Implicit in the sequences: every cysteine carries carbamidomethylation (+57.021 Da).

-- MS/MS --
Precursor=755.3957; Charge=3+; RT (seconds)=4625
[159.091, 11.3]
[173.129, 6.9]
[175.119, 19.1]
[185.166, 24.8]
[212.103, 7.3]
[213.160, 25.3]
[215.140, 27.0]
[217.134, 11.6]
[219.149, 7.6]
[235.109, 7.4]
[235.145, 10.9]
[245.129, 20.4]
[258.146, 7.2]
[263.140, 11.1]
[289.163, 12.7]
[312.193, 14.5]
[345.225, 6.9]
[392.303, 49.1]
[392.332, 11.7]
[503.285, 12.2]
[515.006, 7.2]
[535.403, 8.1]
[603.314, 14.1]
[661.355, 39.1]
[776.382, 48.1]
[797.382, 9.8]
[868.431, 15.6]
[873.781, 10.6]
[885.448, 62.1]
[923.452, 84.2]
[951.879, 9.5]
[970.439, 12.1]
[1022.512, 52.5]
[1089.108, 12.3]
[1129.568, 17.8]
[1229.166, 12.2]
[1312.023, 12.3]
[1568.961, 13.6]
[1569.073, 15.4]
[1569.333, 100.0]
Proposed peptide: VLLEMGGNAPFIVFDSANIEK
Estimated confidence: 0.90
Modified residues: none
Chemical formula: C103H162N24O31S
Calculated mass: 2263.1559 Da
Precursor error: +4.2 ppm
Matched intensity: 50%
Bonds covered: 8 of 20
Protein: Putative succinate semialdehyde dehydrogenase (A0A3Q0KRE5)
Residues: 296-316
Neutral mass: 2263.165 Da
Order not fixed by the main ion series: V1-L2, L3-A9, P10-F11, S16-A17, N18-K21
Interpreted peaks: 503.29: y4, 661.36: y6, 776.38: y7, 923.45: y8, 1022.51: y9, 213.16: b2, 885.45: b9, 1129.57: b11, 258.15: y2-H2O, 797.38: b8-NH3, 868.43: b9-NH3, 185.17: a2, 217.13: internal PF-CO, 245.13: internal PF

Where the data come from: Organism(s): Schistosoma mansoni. Recorded for this sample: material: esophageal fragment; time: adult, 45 days after mouse infection. Digestion: trypsin.